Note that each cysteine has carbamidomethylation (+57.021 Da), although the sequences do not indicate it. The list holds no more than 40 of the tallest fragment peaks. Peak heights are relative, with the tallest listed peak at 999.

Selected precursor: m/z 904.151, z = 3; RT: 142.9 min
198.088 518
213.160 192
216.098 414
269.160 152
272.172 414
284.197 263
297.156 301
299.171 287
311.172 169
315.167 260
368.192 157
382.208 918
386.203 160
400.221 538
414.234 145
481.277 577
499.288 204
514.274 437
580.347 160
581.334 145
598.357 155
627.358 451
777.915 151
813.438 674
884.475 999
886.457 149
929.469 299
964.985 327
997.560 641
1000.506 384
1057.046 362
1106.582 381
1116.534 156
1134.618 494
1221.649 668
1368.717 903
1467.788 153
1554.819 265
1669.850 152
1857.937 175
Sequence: AINTVVLAASTDSVFSHLAWINQPR
Match confidence: 0.99
Lower-ranked matches: -
Share of listed intensity explained: 93%; Bonds covered: 19 of 24; Source protein: Peroxiredoxin prdx-2 (prdx-2, A0A0K3AUJ9); Protein positions: 71-95; Precursor neutral mass: 2709.431 Da; Order not shown by the fragments: A1-N3, S10-T11, N22-Q23, P24-R25
What each peak is: 198.088 int NT-H2O; 213.160 int VL; 216.098 int NT; 272.172 y2; 284.197 int VLA; 297.156 int NTV-H2O; 299.171 b3; 315.167 int NTV; 382.208 b4-H2O; 400.221 b4; 414.234 int NTVV; 481.277 b5-H2O; 499.288 b5; 514.274 y4; 580.347 b6-H2O; 581.334 b6-NH3; 598.357 b6; 627.358 y5; 777.915 y13 2+; 813.438 y6; 884.475 y7; 929.469 y16 2+; 964.985 y17 2+; 997.560 y8; 1000.506 y18 2+; 1057.046 y19 2+; 1106.582 y20 2+; 1134.618 y9; 1221.649 y10; 1368.717 y11; 1467.788 y12; 1554.819 y13; 1669.850 y14; 1857.937 y16

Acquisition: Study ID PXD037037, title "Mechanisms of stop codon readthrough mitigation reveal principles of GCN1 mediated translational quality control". The study's record names Caenorhabditis elegans and Homo sapiens. Proteins were digested with trypsin. Precursors were fragmented using HCD; instrument: Q Exactive HF.